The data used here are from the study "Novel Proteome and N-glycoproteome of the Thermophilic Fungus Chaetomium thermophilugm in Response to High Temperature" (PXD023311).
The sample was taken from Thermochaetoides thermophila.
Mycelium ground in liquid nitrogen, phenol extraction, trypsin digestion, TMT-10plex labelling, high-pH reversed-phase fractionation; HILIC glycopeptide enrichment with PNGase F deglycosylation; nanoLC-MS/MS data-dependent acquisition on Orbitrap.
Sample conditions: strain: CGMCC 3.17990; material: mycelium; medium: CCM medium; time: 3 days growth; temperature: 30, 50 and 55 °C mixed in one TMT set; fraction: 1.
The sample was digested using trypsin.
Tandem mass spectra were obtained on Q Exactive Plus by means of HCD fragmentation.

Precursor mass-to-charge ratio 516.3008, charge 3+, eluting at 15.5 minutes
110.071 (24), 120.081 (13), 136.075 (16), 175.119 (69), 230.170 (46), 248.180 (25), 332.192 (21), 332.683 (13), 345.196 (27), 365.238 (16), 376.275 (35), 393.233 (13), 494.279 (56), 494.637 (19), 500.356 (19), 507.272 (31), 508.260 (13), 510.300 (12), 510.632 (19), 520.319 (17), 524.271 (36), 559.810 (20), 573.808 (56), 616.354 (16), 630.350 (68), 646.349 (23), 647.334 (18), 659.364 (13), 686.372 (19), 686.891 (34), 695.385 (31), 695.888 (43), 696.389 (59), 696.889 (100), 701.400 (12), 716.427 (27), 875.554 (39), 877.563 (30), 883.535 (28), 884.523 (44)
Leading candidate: [+229.1629]-YNRPASQ[+0.9840]VLLR, 0.65; else [+229.1629]-YN[+0.9840]RPASQVLLR, 0.35
Source protein: NAD(P)H-dependent D-xylose reductase-like protein (CTHT_0056950, G0SCE7); Position in protein: 252-262; Taxon: Chaetomium thermophilum; Measured neutral mass: 1545.881 Da
Labelled peaks (first sequence): {"175.12": "y1", "500.36": "y4", "716.43": "y6", "884.52": "y8", "393.23": "b1", "507.27": "b2", "332.19": "b3++", "524.27": "b7++", "573.81": "b8++", "630.35": "b9++", "686.89": "b10++", "646.35": "b3-NH3", "365.24": "a1", "510.30": "precursor-H2O+++", "136.08": "imm Y", "230.17": "cleaved tag", "510.63": "precursor-H2O+++ iso1"}